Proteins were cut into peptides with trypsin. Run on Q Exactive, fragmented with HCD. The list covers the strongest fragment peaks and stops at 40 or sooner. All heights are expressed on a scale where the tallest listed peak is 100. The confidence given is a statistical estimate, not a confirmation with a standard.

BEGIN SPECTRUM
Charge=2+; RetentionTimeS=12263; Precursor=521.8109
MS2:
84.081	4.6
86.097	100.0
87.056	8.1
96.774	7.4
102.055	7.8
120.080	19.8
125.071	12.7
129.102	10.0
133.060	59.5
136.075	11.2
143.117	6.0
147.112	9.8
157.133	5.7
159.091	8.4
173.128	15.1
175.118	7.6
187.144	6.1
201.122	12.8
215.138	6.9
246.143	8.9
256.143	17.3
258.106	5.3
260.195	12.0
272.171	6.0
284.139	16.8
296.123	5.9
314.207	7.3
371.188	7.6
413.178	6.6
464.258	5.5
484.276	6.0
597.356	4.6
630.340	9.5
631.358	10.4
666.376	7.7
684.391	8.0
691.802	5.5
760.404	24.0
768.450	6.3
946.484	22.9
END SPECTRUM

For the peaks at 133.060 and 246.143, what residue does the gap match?
The step is 113.083; leucine or isoleucine (L/I) has residue mass 113.084 and matches it.

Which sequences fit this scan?
TVLIQELIN
Conf.: near certain, 99%
Other possibilities: nothing close

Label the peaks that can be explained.
mz,ion
86.10,immonium L/I
87.06,immonium N
102.06,immonium E
133.06,y1
173.13,a2
201.12,b2
246.14,y2
258.11,internal QE
314.21,b3
371.19,internal IQE
484.28,internal LIQE
666.38,b6-H2O
684.39,b6

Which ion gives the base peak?
Ion immonium L/I is the peak at m/z 86.097: the immonium ion of leucine or isoleucine.